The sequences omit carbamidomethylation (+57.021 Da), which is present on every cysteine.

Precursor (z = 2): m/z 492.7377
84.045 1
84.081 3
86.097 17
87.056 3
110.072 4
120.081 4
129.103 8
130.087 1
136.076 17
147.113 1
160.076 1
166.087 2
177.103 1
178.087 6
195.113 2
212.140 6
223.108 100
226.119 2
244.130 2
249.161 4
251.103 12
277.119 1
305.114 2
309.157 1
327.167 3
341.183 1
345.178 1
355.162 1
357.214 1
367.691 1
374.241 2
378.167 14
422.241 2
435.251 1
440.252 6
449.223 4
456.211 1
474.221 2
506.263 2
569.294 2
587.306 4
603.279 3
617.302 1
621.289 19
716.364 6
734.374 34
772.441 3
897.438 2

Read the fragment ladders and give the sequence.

The 2+ precursor at m/z 492.7377 corresponds to a neutral mass of 983.461 Da.

y fragments, read from the C-terminus, starting with one water and one proton (19.018):
y1 147.113: +128.095 = K
y ion 506.263: +359.150 = an unassigned stretch
y ion 621.289: +115.026 = possibly D
y ion 734.374: +113.085 = L/I
y ion 897.438: +163.064 = Y
Subtracting the last y ion from MH+: 87.03 = S

Combined: SYL[115.026][359.150]K. These steps give only the mass of each gap. Leu and Ile weigh the same, so both are written L.

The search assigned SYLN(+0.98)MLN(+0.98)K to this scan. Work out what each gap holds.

Gap 115.026 -> N(+0.98) (115.027)
Gap 359.150 -> MLN(+0.98) (359.151)
The whole peptide comes to 983.463 Da, against 983.461 measured.

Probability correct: 99%
Assigned peaks: 147.113 = y1 +K, 506.263 = y4 +MLN(+0.98), 621.289 = y5 +N(+0.98), 734.374 = y6 +L, 367.691 = y6(2+), 897.438 = y7 +Y, 449.223 = y7(2+), 251.103 = b2 +SY, 129.103 = y1-18, 130.087 = y1-17, 244.130 = y2-18, 357.214 = y3-18, 223.108 = a2, 84.081 = immonium K-17, 86.097 = immonium L/I, 136.076 = immonium Y